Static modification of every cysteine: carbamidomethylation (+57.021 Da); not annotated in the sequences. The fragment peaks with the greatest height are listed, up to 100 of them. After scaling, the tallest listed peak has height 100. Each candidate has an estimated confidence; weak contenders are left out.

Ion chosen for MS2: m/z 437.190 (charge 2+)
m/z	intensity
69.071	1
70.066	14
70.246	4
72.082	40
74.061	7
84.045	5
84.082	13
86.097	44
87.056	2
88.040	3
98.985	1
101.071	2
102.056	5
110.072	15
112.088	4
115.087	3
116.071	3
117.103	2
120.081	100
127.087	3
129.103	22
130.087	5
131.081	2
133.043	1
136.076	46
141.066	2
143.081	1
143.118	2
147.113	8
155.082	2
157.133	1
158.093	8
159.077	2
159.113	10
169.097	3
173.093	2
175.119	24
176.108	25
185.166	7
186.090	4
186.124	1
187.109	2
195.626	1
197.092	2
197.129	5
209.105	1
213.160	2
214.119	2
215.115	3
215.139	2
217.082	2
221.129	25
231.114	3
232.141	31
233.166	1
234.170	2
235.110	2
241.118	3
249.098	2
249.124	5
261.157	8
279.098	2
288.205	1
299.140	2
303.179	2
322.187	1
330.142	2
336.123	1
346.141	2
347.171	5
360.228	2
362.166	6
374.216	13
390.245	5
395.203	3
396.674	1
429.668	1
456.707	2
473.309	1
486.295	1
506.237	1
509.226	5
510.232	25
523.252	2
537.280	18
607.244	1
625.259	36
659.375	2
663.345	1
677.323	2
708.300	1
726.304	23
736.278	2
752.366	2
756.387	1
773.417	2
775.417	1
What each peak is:
175.119 → y1
232.141 → y2
347.171 → y3
510.232 → y4
625.259 → y5
726.304 → y6
249.124 → b2
158.093 → y1-17
215.115 → y2-17
330.142 → y3-17
607.244 → y5-18
708.300 → y6-18
231.114 → b2-18
346.141 → b3-18
221.129 → a2
217.082 → int TD
279.098 → int DY
74.061 → imm T
88.040 → imm D
112.088 → imm R-17
120.081 → imm F
136.076 → imm Y
Candidates:
  FTDYDGR (confident, 99%)
Mods: none
Molecular formula: C38H52N10O14
Matched intensity: 49%
Bonds covered: 6 of 6
Observed mass: 872.365 Da

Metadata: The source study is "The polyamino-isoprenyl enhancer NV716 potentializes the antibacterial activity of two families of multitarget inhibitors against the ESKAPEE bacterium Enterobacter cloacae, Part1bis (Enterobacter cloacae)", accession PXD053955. The origin of the sample is Enterobacter cloacae. The sample: strain: ATCC 23355; material: cell lysate; extract: streptavidin enrichment of click-labelled proteins. The digest was prepared with trypsin. The instrument in this experiment was Q Exactive Plus. Where isotope peaks gave a fragment's charge, it was converted to its singly charged m/z.